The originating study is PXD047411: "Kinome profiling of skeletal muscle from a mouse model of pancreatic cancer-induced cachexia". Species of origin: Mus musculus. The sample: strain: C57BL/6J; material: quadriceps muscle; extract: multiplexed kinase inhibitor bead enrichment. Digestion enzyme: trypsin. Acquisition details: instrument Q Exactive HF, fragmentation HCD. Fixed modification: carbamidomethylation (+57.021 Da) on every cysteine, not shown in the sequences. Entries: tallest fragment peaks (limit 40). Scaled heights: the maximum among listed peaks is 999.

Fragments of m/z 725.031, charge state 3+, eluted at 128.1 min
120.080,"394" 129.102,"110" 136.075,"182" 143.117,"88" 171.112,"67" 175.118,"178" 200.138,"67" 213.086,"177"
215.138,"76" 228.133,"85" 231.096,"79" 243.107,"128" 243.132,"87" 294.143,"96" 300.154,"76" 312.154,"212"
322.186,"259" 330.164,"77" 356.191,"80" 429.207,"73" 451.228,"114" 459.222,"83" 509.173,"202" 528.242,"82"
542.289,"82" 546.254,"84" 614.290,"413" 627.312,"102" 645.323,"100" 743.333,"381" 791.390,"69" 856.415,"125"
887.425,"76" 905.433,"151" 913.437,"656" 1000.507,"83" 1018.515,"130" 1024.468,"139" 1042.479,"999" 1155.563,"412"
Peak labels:
y1 +R: 175.118
y2 +F: 322.186
y3 +E: 451.228
y4 +Y: 614.290
y5 +E: 743.333
y6 +L: 856.415
y7 +G: 913.437
y8 +E: 1042.479
y9 +I: 1155.563
b2 +ET: 231.096
b3 +V: 330.164
b7: 791.390
b8 +N: 905.433
b9 +L: 1018.515
y8-H2O: 1024.468
b2-H2O: 213.086
b3-H2O: 312.154
b4-H2O: 459.222
b5-H2O: 546.254
b6-H2O: 645.323
b8-H2O: 887.425
b9-H2O: 1000.507
int. GL-CO: 143.117
int. GL: 171.112
int. VQ-CO: 200.138
int. IE-CO: 215.138
int. VQ: 228.133
int. QN: 243.107
int. IE: 243.132
int. IEG: 300.154
int. QNL: 356.191
int. SVQN: 429.207
imm. F: 120.080
imm. Y: 136.075
Peptide matches:
* ETVFSVQNLIEGLEYEFR, high
Monoisotopic mass: 2172.0739 Da; Matched intensity: 90%; Bond coverage: 13 of 17; Organism: Mus musculus; Observed mass: 2172.071 Da; Residues whose order the peaks leave open: E1-T2, F4-Q7